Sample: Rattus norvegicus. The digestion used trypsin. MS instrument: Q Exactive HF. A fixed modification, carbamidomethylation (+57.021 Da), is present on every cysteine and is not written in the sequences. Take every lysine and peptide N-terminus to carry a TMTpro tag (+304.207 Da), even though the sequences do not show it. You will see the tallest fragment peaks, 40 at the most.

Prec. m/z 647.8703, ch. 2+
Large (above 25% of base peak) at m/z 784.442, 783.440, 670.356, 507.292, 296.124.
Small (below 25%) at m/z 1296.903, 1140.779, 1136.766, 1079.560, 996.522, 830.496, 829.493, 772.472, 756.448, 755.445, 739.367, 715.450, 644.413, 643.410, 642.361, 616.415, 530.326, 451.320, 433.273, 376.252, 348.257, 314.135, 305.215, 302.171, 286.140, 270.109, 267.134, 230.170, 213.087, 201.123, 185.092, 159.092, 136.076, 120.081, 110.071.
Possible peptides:
  AGPLAGGVTTF - 55%
  something else - 45%
Interpreted peaks: 376.252 b1, 120.081 immonium F, 433.273 b2, 305.215 whole tag, 348.257 a1, 267.134 y2, 530.326 b3, 643.410 b4